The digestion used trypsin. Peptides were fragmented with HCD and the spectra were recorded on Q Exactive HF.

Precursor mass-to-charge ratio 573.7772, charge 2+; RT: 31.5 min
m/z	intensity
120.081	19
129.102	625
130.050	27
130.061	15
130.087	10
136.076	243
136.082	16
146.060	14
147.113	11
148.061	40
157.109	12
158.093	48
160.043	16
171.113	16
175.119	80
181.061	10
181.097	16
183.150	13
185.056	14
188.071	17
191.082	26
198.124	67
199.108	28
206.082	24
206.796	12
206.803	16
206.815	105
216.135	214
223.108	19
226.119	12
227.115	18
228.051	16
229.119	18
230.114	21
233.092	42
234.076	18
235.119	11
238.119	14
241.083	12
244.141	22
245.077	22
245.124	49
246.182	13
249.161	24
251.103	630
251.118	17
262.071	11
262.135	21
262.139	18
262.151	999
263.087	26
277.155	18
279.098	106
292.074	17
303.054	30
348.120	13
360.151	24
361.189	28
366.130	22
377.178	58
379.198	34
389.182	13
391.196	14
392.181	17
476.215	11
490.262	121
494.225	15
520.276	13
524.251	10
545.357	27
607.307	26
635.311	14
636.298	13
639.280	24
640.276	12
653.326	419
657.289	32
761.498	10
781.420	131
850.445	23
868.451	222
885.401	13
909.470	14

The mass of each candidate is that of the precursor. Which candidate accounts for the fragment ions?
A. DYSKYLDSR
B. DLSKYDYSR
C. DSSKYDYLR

Option A, DYSKYLDSR.

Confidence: 99%
Peak labels:
mz,ion
136.076,Imm-Y
157.109,y1-H2O
158.093,y1-NH3
175.119,y1
198.124,int SK-H2O
216.135,int SK
229.119,int LD
244.141,y2-H2O
245.124,y2-NH3
249.161,int YL-CO
251.103,a2
262.151,y2
277.155,int YL
279.098,b2
348.120,b3-H2O
360.151,y3-NH3
361.189,int YSK-H2O
366.130,b3
377.178,y3
379.198,int YSK
392.181,int YLD
476.215,b4-H2O
490.262,y4
494.225,b4
520.276,int KYLD
635.311,y5-H2O
636.298,y5-NH3
639.280,b5-H2O
653.326,y5
657.289,b5
781.420,y6
850.445,y7-H2O
868.451,y7
885.401,b7